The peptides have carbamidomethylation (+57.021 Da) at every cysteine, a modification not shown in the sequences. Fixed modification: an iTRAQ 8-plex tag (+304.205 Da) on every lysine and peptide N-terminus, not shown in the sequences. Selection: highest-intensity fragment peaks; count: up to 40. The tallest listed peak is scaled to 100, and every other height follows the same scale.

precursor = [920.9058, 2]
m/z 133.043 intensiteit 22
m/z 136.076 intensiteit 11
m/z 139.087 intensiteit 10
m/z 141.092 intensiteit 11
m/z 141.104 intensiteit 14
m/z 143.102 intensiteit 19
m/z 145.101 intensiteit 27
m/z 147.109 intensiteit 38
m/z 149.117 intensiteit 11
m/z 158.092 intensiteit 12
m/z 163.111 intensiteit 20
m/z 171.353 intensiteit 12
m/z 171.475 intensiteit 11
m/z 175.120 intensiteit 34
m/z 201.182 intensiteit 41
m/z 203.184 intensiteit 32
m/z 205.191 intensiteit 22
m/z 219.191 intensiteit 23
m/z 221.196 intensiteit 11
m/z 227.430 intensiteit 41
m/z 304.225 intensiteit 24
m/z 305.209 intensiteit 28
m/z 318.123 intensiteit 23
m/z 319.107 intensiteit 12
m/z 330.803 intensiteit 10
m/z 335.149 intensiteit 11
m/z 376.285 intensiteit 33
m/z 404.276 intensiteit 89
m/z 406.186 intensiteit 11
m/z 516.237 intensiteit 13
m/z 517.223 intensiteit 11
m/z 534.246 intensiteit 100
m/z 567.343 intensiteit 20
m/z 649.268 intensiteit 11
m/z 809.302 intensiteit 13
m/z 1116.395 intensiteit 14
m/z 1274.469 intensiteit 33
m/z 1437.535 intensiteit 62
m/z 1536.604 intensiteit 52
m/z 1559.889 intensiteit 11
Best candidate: VYGTCFCDQACR, 0.99
Precursor error: -2.1 ppm
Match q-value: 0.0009
Identified fragments: 133.043 is imm C(cam), 136.076 is imm Y, 158.092 is y1-NH3, 175.120 is y1, 318.123 is y2-NH3, 319.107 is internal GTC, 335.149 is y2, 376.285 is a1, 404.276 is b1, 406.186 is y3, 516.237 is y4-H2O, 517.223 is y4-NH3, 534.246 is y4, 567.343 is b2, 649.268 is y5, 809.302 is y6, 1116.395 is y8, 1274.469 is y10, 1437.535 is y11

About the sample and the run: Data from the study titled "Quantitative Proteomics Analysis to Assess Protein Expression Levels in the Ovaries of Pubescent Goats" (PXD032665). The material is from Capra hircus. Sample details: strain: Anhui white goat; material: ovary; itraq mix: prepubertal and pubertal ovaries. Proteins were digested with trypsin. MS/MS acquired on Q Exactive HF.